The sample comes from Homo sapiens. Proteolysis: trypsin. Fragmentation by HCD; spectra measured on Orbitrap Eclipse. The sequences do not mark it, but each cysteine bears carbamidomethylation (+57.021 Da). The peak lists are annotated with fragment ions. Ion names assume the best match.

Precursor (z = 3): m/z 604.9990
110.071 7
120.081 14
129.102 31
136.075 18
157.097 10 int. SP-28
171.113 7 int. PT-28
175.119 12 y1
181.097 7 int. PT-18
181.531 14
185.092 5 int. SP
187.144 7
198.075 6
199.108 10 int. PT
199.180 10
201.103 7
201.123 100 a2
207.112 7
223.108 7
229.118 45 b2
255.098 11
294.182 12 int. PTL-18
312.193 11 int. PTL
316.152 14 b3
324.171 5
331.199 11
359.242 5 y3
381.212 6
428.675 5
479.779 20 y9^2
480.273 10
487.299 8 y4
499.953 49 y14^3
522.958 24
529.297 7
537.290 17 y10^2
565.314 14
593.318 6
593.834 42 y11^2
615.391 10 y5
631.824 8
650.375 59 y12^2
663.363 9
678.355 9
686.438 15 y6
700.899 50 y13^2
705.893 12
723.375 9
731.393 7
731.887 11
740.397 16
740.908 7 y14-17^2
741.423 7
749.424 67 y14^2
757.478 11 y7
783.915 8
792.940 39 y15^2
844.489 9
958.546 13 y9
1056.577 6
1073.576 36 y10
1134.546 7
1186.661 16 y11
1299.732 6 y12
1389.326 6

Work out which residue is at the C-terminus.
Arginine, written R.

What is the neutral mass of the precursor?
The neutral mass is 1811.975 Da, from (m/z − 1.00728) × 3.

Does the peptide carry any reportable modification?
No modification to report.

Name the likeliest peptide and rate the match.
* DLSPTLIDNSAAKQLAR (near certain)